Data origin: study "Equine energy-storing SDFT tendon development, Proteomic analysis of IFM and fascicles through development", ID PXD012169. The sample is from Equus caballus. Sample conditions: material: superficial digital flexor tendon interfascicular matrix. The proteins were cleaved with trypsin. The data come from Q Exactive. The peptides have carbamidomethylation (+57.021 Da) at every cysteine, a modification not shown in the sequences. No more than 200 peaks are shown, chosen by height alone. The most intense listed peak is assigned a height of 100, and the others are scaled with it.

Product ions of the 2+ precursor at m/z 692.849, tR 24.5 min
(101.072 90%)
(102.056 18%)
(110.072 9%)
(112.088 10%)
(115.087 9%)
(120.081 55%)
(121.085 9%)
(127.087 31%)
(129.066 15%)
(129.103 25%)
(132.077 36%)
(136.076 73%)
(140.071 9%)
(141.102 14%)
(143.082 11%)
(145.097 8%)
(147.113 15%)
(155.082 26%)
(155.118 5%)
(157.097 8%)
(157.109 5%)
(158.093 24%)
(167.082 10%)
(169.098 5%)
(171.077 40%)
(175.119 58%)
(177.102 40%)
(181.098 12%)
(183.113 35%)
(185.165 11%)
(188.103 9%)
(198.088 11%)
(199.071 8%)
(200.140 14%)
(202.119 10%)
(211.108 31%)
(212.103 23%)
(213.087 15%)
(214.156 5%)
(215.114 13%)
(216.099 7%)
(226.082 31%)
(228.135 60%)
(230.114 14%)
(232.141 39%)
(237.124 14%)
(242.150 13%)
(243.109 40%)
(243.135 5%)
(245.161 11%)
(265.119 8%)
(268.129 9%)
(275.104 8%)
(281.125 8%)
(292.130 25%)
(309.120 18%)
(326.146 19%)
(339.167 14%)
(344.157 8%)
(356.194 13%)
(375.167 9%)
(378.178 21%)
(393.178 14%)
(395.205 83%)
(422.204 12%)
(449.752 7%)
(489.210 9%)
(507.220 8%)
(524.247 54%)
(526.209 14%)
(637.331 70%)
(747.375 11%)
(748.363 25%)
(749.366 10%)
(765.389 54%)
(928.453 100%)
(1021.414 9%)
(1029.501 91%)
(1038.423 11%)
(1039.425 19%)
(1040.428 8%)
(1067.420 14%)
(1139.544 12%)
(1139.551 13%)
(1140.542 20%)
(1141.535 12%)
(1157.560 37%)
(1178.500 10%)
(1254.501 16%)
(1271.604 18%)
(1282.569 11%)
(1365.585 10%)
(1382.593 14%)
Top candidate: INQTYQLEYGR, 99%
Modified residues: none
Elemental formula: C61H93N17O20
Bond coverage: 10 of 10
Residues the ladder does not order: none
Peak identities: 101.072 (immonium Q); 102.056 (immonium E); 112.088 (immonium R-NH3); 136.076 (immonium Y); 157.109 (y1-H2O); 158.093 (y1-NH3); 175.119 (y1); 200.140 (a2); 202.119 (internal QT-CO); 211.108 (b2-NH3); 212.103 (internal QT-H2O); 214.156 (internal QL-CO); 215.114 (y2-NH3); 228.135 (b2); 230.114 (internal QT); 232.141 (y2); 237.124 (internal TY-CO); 242.150 (internal QL); 243.109 (internal NQ); 243.135 (internal LE); 265.119 (internal TY); 292.130 (internal YQ); 326.146 (internal NQT-H2O); 339.167 (b3-NH3); 344.157 (internal NQT); 356.194 (b3); 375.167 (internal QTY-H2O); 378.178 (y3-NH3); 393.178 (internal QTY); 395.205 (y3); 507.220 (y4-NH3); 524.247 (y4); 637.331 (y5); 747.375 (y6-H2O); 748.363 (b6); 749.366 (b6 isotope); 765.389 (y6); 928.453 (y7); 1029.501 (y8); 1139.551 (y9-H2O); 1140.542 (y9-NH3); 1157.560 (y9); 1271.604 (y10)